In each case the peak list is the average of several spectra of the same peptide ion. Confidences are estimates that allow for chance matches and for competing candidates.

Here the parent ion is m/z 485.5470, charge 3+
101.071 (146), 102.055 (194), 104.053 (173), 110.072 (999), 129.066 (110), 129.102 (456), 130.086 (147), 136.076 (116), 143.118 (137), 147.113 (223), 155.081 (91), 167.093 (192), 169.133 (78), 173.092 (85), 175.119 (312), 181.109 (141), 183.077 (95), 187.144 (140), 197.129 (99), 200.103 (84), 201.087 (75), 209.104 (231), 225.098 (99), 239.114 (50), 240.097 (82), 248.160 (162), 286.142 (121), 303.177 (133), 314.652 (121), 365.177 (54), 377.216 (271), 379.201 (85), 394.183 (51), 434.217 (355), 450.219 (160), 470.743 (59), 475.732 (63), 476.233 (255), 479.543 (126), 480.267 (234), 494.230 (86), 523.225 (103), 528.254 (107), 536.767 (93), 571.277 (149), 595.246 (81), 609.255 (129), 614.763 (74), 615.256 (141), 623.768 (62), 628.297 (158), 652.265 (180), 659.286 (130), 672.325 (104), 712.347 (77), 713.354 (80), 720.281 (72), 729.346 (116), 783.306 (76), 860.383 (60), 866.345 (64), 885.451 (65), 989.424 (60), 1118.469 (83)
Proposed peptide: HAQEEMT[Carbamidomethyl]HMQR [0.99]
Molecular formula: C57H91N21O20S2; Theoretical neutral mass: 1453.6191 Da; From protein: Bacterial non-heme ferritin (ftnA, P0A998); Protein positions: 46-56; Taxon: Escherichia coli
Interpreted peaks:
* 101.07 = Q immonium
* 102.06 = E immonium
* 104.05 = M immonium
* 110.07 = H immonium
* 175.12 = y1
* 181.11 = a2
* 200.10 = int. AQ
* 209.10 = b2
* 286.14 = y4^2
* 303.18 = y2
* 365.18 = y5^2
* 434.22 = y3
* 479.54 = p-H2O^3
* 571.28 = y4
* 595.25 = b5
* 614.76 = y9-H2O^2
* 615.26 = y9-NH3^2
* 623.77 = y9^2
* 659.29 = y10^2
* 729.35 = y5
* 860.38 = y6
* 866.35 = b7-H2O
* 989.42 = y7
* 1118.47 = y8

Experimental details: The material is from Escherichia coli. Note that fragmentation was by HCD.